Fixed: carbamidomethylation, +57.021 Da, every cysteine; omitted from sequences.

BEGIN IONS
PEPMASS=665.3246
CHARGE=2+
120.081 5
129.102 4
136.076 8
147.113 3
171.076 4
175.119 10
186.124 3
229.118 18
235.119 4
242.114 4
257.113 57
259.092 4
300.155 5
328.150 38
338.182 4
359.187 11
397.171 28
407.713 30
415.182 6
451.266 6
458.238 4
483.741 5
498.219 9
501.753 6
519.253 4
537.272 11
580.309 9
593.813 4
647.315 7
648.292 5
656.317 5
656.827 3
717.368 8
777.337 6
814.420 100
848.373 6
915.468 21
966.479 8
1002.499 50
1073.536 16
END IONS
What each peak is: 175.119: y1+ +R | 338.182: y2+ +Y | 451.266: y3+ +L | 580.309: y4+ +E | 717.368: y5+ +H | 359.187: y5++ | 814.420: y6+ +P | 407.713: y6++ | 915.468: y7+ +T | 458.238: y7++ | 1002.499: y8+ +S | 501.753: y8++ | 1073.536: y9+ +A | 537.272: y9++ | 593.813: y10++ +I | 257.113: b2+ +(fo)-DI | 328.150: b3+ +A | 415.182: b4+ +S | 397.171: b4-H2O+ | 498.219: b5-H2O+ | 229.118: a2+ | 300.155: a3+ | 656.317: precursor-H2O++ | 235.119: int PH | 136.076: imm Y
Interpretation: (fo)-DIASTPHELYR
Reliability: strong, 85%
Close rivals: something unlisted [very weak, 15%]
Chemical formula: C58H88N16O20; Calculated mass: 1328.6361 Da; Error: -1.1 ppm; Intensity explained: 87%; Backbone bonds with an ion: 10 of 10; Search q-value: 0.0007; Source protein: Collagen alpha-2(VI) chain (COL6A2, P12110); Precursor neutral mass: 1328.635 Da

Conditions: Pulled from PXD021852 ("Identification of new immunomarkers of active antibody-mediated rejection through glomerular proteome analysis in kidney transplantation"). Species sampled: Homo sapiens. Experimental condition: material: laser-microdissected glomeruli from FFPE kidney allograft biopsy. Protease for the digest: trypsin. Recorded on Orbitrap Fusion Lumos.